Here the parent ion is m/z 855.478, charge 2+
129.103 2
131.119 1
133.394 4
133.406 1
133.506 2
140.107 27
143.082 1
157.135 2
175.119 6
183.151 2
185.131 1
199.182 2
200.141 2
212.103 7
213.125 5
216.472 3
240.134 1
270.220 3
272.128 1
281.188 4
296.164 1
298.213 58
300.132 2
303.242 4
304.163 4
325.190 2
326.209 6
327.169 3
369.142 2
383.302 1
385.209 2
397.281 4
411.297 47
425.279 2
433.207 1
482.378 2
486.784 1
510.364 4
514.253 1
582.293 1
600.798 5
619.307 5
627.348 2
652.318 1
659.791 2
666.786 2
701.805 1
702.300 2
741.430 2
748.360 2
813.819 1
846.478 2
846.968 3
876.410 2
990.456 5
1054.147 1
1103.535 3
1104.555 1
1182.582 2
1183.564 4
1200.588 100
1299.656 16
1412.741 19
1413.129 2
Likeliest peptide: LK(prop)LVPLNQESVEER
Match confidence: 0.90
Mods: propionylation on K2 | Formula: C75H128N20O25 | Theoretical neutral mass: 1708.9359 Da | Bonds covered: 10 of 13 | Taxon: Homo sapiens | Neutral mass: 1708.941 Da
Matched peaks:
175.119 → y1
270.220 → a2
281.188 → b2-NH3
298.213 → b2
304.163 → y2
325.190 → internal PLN
383.302 → a3
397.281 → internal K(prop)LV
411.297 → b3
433.207 → y3
510.364 → b4
582.293 → internal PLNQE
600.798 → y10^2
619.307 → y5
846.478 → precursor-H2O^2
846.968 → precursor-NH3^2
876.410 → y7
990.456 → y8
1103.535 → y9
1182.582 → y10-H2O
1183.564 → y10-NH3
1200.588 → y10
1299.656 → y11
1412.741 → y12

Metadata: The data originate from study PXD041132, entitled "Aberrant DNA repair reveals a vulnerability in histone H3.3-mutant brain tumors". The biological source of the sample is Homo sapiens. Sample conditions: strain: U2OS; material: cells (histone gel bands from total extract). The digest was prepared with trypsin. The fragmentation method was HCD, and the measurements were made on Q Exactive HF.